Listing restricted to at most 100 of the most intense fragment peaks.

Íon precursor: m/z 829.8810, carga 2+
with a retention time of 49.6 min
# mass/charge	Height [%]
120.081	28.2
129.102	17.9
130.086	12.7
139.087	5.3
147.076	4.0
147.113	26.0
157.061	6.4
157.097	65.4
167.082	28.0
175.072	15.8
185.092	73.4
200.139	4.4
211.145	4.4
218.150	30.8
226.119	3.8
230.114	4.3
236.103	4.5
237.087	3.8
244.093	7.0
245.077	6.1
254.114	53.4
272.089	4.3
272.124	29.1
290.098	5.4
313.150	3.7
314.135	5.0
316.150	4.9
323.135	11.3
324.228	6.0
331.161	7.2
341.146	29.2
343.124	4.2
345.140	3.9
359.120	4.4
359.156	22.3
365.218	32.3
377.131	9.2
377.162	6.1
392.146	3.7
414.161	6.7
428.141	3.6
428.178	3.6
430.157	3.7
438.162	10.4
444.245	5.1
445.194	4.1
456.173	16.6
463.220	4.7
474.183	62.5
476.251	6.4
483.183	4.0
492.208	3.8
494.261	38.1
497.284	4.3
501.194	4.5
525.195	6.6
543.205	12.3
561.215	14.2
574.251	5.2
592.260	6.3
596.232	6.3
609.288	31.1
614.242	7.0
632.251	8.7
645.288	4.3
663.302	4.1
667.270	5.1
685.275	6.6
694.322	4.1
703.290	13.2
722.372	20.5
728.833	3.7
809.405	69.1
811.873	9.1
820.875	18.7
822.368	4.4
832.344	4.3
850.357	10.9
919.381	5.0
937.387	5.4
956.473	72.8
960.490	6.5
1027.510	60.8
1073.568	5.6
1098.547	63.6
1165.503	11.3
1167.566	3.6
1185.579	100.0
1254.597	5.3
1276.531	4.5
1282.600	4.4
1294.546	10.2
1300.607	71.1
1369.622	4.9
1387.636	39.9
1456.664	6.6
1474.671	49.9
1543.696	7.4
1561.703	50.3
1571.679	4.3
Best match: PSSSN[+0.9840]SAAFSLDEFAK
Est. probability: 99%
Molecular formula: C72H107N17O28
Cleavages seen: 15 of 15
Order taken from the database: none
Annotation: y(1) (147.113), y(2) (218.150), y(3) (365.218), y(4) (494.261), y(5) (609.288), y(6) (722.372), y(7) (809.405), y(8) (956.473), y(9) (1027.510), y(10) (1098.547), y(11) (1185.579), y(12) (1300.607), y(13) (1387.636), y(13)^2 (694.322), y(14) (1474.671), y(15) (1561.703), b(2) (185.092), b(3) (272.124), b(4) (359.156), b(5) (474.183), b(6) (561.215), b(7) (632.251), b(8) (703.290), b(9) (850.357), b(10) (937.387), b(12) (1165.503), b(13) (1294.546), y(1)-H2O (129.102), y(1)-NH3 (130.086), y(2)-H2O (200.139), y(4)-H2O (476.251), y(5)-NH3 (592.260), y(11)-H2O (1167.566), y(12)-H2O (1282.600), y(13)-H2O (1369.622), y(14)-H2O (1456.664), y(14)-H2O^2 (728.833), y(15)-H2O (1543.696), b(2)-H2O (167.082), b(3)-H2O (254.114), b(4)-H2O (341.146), b(5)-H2O (456.173), b(6)-H2O (543.205), b(7)-H2O (614.242), b(8)-H2O (685.275), b(9)-H2O (832.344), b(10)-H2O (919.381), b(13)-H2O (1276.531), a(2) (157.097), a(4) (331.161), a(9) (822.368), prec-H2O^2 (820.875), int(SS-CO) (147.076), int(SS-H2O) (157.061), int(SS) (175.072), int(SAA) (230.114), int(DE) (245.077), int(SSN[+0.9840]-H2O) (272.089), int(SSN[+0.9840]) (290.098), int(SLD) (316.150), int(N[+0.9840]SAA) (345.140), int(SSSN[+0.9840]) (377.131), int(DEF) (392.146), int(SLDE) (445.194), int(FSLD) (463.220), F immonium (120.081)

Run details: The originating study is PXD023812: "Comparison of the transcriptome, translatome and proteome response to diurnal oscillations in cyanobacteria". Origin (species): Synechocystis sp. PCC 6803 substr. GT-I. The proteins were cleaved with trypsin. The peptide ions were fragmented by HCD; the mass spectrometer was Q Exactive HF.